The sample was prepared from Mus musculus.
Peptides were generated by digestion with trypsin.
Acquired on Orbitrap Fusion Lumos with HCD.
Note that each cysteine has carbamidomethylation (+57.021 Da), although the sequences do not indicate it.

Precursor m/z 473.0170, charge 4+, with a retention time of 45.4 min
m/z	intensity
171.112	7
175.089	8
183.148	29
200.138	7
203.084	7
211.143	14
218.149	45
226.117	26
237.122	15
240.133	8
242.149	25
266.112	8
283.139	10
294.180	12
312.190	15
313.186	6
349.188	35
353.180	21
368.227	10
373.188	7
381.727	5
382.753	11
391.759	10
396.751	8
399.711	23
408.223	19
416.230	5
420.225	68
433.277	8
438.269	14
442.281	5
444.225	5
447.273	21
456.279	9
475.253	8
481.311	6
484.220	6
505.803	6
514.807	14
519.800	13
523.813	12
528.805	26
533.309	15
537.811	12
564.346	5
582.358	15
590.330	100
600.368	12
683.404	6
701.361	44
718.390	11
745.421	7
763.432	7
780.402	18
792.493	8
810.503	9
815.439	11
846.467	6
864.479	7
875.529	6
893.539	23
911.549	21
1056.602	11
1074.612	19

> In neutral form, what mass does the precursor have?
First m/z − 1.00728, then × 4: 1888.039 Da.

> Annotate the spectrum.
218.149: y2 | 349.188: y3 | 420.225: y4 | 533.309: y5 | 590.330: y6 | 718.390: y7 | 815.439: y8 | 408.223: y8^2 | 600.368: b5 | 810.503: b7 | 911.549: b8 | 456.279: b8^2 | 1074.612: b9 | 537.811: b9^2 | 200.138: y2-H2O | 701.361: y7-NH3 | 399.711: y8-NH3^2 | 240.133: b2-H2O | 368.227: b3-H2O | 481.311: b4-H2O | 582.358: b5-H2O | 792.493: b7-H2O | 396.751: b7-H2O^2 | 893.539: b8-H2O | 447.273: b8-H2O^2 | 1056.602: b9-H2O | 528.805: b9-H2O^2 | 171.112: int GL | 175.089: int AM-CO | 183.148: int PI-CO | 203.084: int AM | 211.143: int PI | 226.117: int PQ | 242.149: int GLA | 283.139: int PQG | 294.180: int LTP-H2O | 312.190: int LTP | 373.188: int GLAM | 475.253: int PITY

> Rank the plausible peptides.
EKKLTPITYPQGLAMAK (0.99)

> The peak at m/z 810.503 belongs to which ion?
m/z 810.503 is assigned as b7, that is, the first 7 residues (EKKLTPI), charge 1+.

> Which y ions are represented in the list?
y2, y3, y4, y5, y6, y7 and y8.

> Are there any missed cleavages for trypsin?
2 skipped, after K2 and K3.